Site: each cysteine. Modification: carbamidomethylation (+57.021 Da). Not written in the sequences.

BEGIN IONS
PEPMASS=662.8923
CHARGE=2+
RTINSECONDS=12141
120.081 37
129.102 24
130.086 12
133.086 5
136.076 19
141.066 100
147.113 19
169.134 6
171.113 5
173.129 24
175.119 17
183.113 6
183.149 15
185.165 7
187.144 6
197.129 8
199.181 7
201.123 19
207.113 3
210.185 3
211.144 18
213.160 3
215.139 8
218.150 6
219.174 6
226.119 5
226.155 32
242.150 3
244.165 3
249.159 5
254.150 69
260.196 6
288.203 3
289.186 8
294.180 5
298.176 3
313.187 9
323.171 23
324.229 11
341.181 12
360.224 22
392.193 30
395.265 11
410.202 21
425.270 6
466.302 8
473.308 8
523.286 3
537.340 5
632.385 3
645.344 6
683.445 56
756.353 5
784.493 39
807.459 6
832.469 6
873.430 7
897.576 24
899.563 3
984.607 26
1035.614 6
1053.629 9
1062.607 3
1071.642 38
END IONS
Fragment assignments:
147.113	y1
218.150	y2
289.186	y3
360.224	y4
473.308	y5
683.445	y7
784.493	y8
897.576	y9
984.607	y10
1071.642	y11
141.066	b1
254.150	b2
341.181	b3
129.102	y1-H2O
130.086	y1-NH3
201.123	y2-NH3
1053.629	y11-H2O
323.171	b3-H2O
410.202	b4-H2O
523.286	b5-H2O
226.155	a2
313.187	a3
183.149	int PL-CO
187.144	int LT-CO
197.129	int LT-H2O
211.144	int PL
215.139	int LT
324.229	int PLI
395.265	int PLIA
466.302	int PLIAA
537.340	int PLIAAA
Assignment: (+43.01)-PLSSLTPLIAAAK
Probability correct: 99%
Elemental formula: C60H105N15O18
Monoisotopic mass: 1323.7762 Da
Matched intensity: 72%
Organism: Homo sapiens
Neutral mass: 1323.770 Da
Order not shown by the fragments: P7-L8

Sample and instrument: This sample is of Homo sapiens origin. The sample: run type: fraction series; strain: HEK293; material: cells; dose: 250 µg peptide; fraction: 04. Proteins were proteolysed with trypsin. Fragment ions were generated by HCD.